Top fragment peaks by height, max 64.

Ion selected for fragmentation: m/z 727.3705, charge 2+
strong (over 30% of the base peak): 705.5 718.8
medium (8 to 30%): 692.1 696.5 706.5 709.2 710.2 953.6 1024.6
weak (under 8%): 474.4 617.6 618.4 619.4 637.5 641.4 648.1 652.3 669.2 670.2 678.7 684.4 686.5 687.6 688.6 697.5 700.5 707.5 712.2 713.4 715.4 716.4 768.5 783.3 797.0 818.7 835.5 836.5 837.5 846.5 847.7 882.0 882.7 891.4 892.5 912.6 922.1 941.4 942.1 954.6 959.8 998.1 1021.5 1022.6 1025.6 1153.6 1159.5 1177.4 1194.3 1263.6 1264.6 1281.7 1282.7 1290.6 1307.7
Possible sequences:
1. (+43.01)-KEEAANMYTILK | fair
2. K(+43.01)EEAANMYTILK | speculative
Positional isomers that this scan does not fully resolve.
Taxon: Bacillus subtilis
Observed mass: 1452.726 Da
Annotation (top candidate): 474.4 [y4] | 637.5 [y5] | 718.8 [parent-H2O 2+] | 768.5 [y6] | 953.6 [y8] | 954.6 [y8 isotope] | 1024.6 [y9] | 1025.6 [y9 isotope] | 1153.6 [y10] | 1282.7 [y11] | 1290.6 [b11-NH3] | 1307.7 [b11]

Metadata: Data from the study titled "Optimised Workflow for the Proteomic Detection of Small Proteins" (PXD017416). The sample was taken from Bacillus subtilis subsp. subtilis str. 168. The sample: strain: 168 trp+; material: cells; extract: Lys-C digest; method: LTQ Orbitrap Elite, CID. Dissociation method: CID. MS2 resolution: low (0.5 m/z tolerance).